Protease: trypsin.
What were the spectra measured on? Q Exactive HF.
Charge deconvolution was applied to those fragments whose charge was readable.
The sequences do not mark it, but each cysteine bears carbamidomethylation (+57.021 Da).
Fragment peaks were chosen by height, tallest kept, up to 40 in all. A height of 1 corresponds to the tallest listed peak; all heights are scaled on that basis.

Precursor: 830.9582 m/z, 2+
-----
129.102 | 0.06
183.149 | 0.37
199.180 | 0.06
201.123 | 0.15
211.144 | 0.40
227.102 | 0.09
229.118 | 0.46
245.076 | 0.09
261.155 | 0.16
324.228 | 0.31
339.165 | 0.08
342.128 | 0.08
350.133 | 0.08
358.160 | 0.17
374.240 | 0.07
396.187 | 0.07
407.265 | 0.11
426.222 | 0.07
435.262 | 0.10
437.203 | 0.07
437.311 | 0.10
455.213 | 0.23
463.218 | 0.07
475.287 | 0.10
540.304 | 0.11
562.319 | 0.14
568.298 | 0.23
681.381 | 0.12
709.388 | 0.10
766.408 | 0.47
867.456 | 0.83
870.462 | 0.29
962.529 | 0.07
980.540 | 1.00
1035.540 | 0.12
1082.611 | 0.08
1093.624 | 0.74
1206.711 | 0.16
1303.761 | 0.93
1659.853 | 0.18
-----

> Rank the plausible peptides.
LDQ[Deamidated]PIILTGFSTLNK (confident)

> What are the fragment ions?
y2 261.155, y3 374.240, y4 475.287, y5 562.319, y6 709.388, y7 766.408, y8 867.456, y9 980.540, y10 1093.624, y11 1206.711, y12 1303.761, b2 229.118, b3 358.160, b4 455.213, b5 568.298, b6 681.381, y1-H2O 129.102, y9-H2O 962.529, b4-H2O 437.203, a2 201.123, a5 540.304, internal-PI-CO 183.149, internal-PI 211.144, internal-Q[Deamidated]P 227.102, internal-DQ[Deamidated] 245.076, internal-PII 324.228, internal-DQ[Deamidated]P 342.128, internal-PIIL 437.311

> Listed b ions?
b2, b3, b4, b5 and b6.

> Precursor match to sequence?
That is an error of -3.9 ppm, since the calculated m/z is 830.9614.